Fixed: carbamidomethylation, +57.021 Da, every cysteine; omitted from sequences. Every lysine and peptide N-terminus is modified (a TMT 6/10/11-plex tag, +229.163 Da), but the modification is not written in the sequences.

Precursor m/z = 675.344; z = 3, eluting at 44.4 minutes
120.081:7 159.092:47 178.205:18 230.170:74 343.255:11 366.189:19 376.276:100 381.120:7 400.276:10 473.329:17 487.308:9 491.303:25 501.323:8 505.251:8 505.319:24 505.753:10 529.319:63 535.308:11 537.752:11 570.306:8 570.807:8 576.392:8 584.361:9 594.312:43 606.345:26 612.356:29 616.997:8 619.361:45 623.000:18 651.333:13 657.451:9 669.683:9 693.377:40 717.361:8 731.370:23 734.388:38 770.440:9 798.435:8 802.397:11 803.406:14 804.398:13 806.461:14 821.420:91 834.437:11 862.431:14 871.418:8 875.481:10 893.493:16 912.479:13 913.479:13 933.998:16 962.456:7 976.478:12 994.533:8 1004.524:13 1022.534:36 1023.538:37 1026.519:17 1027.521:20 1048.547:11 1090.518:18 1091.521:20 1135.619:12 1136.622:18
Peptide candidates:
1. LGEM(ox)WNNLSDNEK 0.99
Modifications: oxidation on M4
Monoisotopic mass: 2023.0086 Da
Share of listed intensity explained: 57%
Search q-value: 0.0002
Protein match: High mobility group protein B3 (Hmgb3, O54879)
Protein positions: 127-139
Taxon: Mus musculus
Order not shown by the fragments: M4-W5
Fragment matches:
| m/z | ion |
|---|---|
| 159.092 | immonium W |
| 230.170 | tag ion |
| 343.255 | b1 |
| 376.276 | y1 |
| 400.276 | b2 |
| 487.308 | y2-H2O |
| 501.323 | a3 |
| 505.319 | y2 |
| 529.319 | b3 |
| 612.356 | b4-CH4SO |
| 619.361 | y3 |
| 717.361 | y4-NH3 |
| 734.388 | y4 |
| 798.435 | b5-CH4SO |
| 803.406 | y5-H2O |
| 804.398 | y5-NH3 |
| 821.420 | y5 |
| 834.437 | a5 |
| 862.431 | b5 |
| 912.479 | b6-CH4SO |
| 913.479 | b6-CH4SO isotope |
| 976.478 | b6 |
| 1026.519 | b7-CH4SO |
| 1027.521 | b7-CH4SO isotope |
| 1048.547 | y7 |
| 1090.518 | b7 |
| 1091.521 | b7 isotope |

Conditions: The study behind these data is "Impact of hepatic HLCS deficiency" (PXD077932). In terms of species, the sample is from Mus musculus. Sample details: run type: fraction series; material: liver; genotype: Hlcs floxed; time: 24 h fasted; tmt mix: eGFP-injected control and iCre-injected Hlcs liver knockout; fraction: 2. For digestion, trypsin was used. Recorded with HCD fragmentation (instrument: Orbitrap Fusion Lumos).